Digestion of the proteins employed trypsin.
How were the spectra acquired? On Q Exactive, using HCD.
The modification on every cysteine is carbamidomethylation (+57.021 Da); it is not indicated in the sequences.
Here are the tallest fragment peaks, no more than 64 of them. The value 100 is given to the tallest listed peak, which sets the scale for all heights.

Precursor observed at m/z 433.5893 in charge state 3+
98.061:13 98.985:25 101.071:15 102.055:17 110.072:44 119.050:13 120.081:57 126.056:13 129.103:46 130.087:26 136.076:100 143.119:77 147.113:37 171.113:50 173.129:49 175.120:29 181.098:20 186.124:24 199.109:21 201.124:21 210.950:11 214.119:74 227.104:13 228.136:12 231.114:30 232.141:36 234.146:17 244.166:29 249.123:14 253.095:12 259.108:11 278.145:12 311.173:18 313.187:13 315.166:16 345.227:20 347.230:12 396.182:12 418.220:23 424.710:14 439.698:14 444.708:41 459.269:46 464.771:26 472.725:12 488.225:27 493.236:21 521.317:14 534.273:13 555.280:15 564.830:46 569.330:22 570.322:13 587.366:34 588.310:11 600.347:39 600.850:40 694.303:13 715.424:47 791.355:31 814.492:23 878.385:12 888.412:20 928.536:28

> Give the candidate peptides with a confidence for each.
{"VASLNVQKNLGR": "99%"}

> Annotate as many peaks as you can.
[(101.071, "imm(Q)"), (143.119, "a2"), (171.113, "b2"), (175.120, "y1"), (232.141, "y2"), (315.166, "internal SLN"), (345.227, "y3"), (459.269, "y4"), (464.771, "y8(2+)"), (521.317, "y9(2+)"), (564.830, "y10(2+)"), (587.366, "y5"), (600.347, "y11(2+)"), (600.850, "y11(2+)+i"), (715.424, "y6"), (814.492, "y7"), (928.536, "y8")]

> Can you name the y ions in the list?
y1, y2, y3, y4, y5, y6, y7, y8, y9, y10 and y11.

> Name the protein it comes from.
Flagellin (fliC, Q884Y7, Pseudomonas syringae), residues 9 to 20.

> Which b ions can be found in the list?
b2.

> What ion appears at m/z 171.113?
m/z 171.113 is assigned as b2, that is, the first 2 residues (VA), charge 1+.